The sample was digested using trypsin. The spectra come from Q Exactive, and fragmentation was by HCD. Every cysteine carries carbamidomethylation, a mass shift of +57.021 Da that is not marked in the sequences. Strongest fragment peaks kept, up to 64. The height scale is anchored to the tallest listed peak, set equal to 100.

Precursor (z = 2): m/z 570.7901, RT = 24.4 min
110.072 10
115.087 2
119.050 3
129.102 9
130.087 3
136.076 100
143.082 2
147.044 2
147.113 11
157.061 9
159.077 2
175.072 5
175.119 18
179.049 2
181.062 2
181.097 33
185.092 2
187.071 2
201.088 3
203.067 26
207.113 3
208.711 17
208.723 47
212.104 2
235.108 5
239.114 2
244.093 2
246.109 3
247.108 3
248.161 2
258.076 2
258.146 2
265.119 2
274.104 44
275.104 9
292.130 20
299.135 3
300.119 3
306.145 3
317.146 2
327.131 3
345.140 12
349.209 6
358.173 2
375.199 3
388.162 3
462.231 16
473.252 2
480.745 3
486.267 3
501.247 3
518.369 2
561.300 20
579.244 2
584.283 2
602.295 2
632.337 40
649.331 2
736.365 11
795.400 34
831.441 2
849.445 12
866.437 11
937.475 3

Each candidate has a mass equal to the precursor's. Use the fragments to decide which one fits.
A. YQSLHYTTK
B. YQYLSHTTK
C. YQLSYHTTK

The answer is YQLSYHTTK, option C. How many b and y ions match? 6 for A, 6 for B and 8 for C.

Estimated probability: 0.99
Ions assigned: imm. Y (136.076); b2+ (292.130); y7+ (849.445); y1+ (147.113); y6+ (736.365); imm. H (110.072); y1-H2O+ (129.102); b2-NH3+ (275.104); y3+ (349.209); y4+ (486.267); int(LSYH) (501.247); y1-NH3+ (130.087); int(SYH) (388.162); y8-NH3++ (480.745); y2+ (248.161); y5+ (649.331); y7-H2O+ (831.441)
Probable second peptide in the scan: SDAAYAVSAER, charge 2, m/z 570.27; its peaks: y1+ (175.119); b2+ (203.067); b3+ (274.104); b4+ (345.140); y3+ (375.199); y4+ (462.231); y5+ (561.300); b6+ (579.244); y6+ (632.337); y7+ (795.400); y8+ (866.437); y9+ (937.475)